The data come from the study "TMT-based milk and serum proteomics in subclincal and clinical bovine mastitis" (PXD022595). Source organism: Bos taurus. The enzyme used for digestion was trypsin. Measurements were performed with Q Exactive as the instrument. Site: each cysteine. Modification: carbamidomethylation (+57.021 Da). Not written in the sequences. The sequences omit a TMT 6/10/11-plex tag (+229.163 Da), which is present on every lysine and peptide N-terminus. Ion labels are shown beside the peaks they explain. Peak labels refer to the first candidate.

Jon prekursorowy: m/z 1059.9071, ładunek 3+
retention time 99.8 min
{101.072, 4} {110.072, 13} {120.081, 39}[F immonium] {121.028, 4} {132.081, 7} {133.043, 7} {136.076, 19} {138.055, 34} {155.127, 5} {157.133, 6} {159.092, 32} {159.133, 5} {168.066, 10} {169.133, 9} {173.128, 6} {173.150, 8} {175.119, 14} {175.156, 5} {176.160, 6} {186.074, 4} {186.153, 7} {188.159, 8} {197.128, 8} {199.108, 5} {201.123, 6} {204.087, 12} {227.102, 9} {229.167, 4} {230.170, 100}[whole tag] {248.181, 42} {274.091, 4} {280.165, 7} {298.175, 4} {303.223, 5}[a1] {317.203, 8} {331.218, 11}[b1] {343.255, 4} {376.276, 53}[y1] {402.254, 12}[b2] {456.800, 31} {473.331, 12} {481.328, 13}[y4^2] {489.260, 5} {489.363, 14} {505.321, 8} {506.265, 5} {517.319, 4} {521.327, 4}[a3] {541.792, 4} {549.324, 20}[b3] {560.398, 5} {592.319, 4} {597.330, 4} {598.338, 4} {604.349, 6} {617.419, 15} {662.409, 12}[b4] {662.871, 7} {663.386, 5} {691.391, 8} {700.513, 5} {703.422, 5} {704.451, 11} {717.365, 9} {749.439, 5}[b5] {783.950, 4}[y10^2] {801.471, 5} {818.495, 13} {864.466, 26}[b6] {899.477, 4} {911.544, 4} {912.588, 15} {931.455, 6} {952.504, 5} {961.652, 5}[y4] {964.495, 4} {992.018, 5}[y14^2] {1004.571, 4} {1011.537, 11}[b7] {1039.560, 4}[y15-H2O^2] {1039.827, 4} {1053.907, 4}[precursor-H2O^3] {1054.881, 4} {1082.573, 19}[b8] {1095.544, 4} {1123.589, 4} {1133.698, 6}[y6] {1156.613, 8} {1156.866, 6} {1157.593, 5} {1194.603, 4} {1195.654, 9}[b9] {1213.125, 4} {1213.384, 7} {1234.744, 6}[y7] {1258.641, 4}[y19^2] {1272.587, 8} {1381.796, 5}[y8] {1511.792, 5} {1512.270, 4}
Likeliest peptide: TAFISDFAITADENAFTGDIKDK
Match confidence: 0.99
Mass error: +4.6 ppm; Protein: Inter-alpha-trypsin inhibitor heavy chain H1 (ITIH1, Q0VCM5); Residues: 89-111; Organism: Bos taurus; Order not fixed by the main ion series: T10-E13, N14-A15, G18-D19, I20-D22